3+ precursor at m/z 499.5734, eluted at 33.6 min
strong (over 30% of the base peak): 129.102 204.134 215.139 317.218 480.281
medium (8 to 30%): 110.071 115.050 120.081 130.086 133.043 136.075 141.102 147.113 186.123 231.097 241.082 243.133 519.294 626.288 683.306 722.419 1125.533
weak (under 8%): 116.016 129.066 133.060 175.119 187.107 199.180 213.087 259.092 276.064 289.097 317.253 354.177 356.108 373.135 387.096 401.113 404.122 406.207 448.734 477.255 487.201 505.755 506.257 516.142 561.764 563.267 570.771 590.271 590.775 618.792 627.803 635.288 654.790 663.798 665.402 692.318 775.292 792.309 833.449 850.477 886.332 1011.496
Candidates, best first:
#1 IEEDC[Carbamidomethyl]QK[GG]YLGK: 0.99
Elemental formula: C63H101N17O23S; Mass error: +0.5 ppm; Share of listed intensity explained: 78%; From protein: Myeloid differentiation primary response protein MyD88 (Myd88, P22366); Species: Mus musculus; Observed mass: 1495.698 Da; Residues whose order the peaks leave open: none
Peak assignments: y1 = 147.113 | y2 = 204.134 | y3 = 317.218 | y4 = 480.281 | y5 = 722.419 | y6 = 850.477 | y7^2 = 505.755 | y8 = 1125.533 | y8^2 = 563.267 | y10^2 = 692.318 | b2 = 243.133 | b4 = 487.201 | b6 = 775.292 | y1-H2O = 129.102 | y1-NH3 = 130.086 | y2-H2O = 186.123 | y2-NH3 = 187.107 | y6-NH3 = 833.449 | y9-H2O^2 = 618.792 | y10-H2O^2 = 683.306 | a2 = 215.139 | internal EE-CO = 231.097 | internal EE-H2O = 241.082 | internal EE = 259.092 | internal DC[Carbamidomethyl] = 276.064 | internal C[Carbamidomethyl]Q = 289.097 | internal DC[Carbamidomethyl]Q = 404.122 | internal K[GG]Y = 406.207 | internal K[GG]YL = 519.294 | C(cam) immonium = 133.043 | Y immonium = 136.075

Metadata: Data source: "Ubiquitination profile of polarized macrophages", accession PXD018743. Sample origin: Mus musculus. Proteins were digested with trypsin. Setup: Q Exactive, HCD.